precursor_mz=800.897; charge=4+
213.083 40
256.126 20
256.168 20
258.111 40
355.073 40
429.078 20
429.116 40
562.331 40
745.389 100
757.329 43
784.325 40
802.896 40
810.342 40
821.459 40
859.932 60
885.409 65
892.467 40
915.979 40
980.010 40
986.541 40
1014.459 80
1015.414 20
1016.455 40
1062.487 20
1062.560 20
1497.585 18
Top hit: HYVEEVQEVEQILDPEEEIALKEFER
Chance of being right: 90%
Monoisotopic mass: 3199.5561 Da
Matched intensity: 39%
Backbone bonds with an ion: 7 of 25
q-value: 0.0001
Neutral mass: 3199.559 Da
Fragment annotation:
| m/z | ion |
|---|---|
| 821.459 | y6 |
| 745.389 | y12++ |
| 802.896 | y13++ |
| 915.979 | y15++ |
| 980.010 | y16++ |
| 885.409 | b7 |
| 1014.459 | b8 |

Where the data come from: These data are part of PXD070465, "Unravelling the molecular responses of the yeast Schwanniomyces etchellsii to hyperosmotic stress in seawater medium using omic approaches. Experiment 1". Experimental condition: organism: Schwanniomyces etchellsii; strain: CECT 11406; material: yeast cells. Digestion was done with trypsin. The mass spectrometer used for acquisition was TripleTOF 6600+.